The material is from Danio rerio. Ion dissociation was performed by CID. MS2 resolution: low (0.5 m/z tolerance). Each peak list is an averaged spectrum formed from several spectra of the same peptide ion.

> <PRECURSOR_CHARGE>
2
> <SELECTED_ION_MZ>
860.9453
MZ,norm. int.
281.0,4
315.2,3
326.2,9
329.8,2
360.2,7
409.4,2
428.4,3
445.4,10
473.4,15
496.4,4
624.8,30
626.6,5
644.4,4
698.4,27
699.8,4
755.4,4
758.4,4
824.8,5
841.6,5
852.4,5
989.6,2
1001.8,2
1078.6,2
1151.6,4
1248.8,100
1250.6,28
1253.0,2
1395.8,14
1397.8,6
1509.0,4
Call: VLLFPYETDFSYVK (99%)
Chemical formula: C85H121N15O23
Theoretical neutral mass: 1719.8760 Da
Explained intensity: 74%
Stretches of unproven order: V1-L2, Y6-T8, Y12-K14
Labelled peaks:
* 409.4 = y3
* 496.4 = y4
* 758.4 = y6
* 1151.6 = y9
* 1248.8 = y10
* 624.8 = y10^2
* 1395.8 = y11
* 698.4 = y11^2
* 1509.0 = y12
* 326.2 = b3
* 473.4 = b4
* 1078.6 = b9
* 626.6 = y5-17
* 841.6 = y7-18
* 445.4 = a4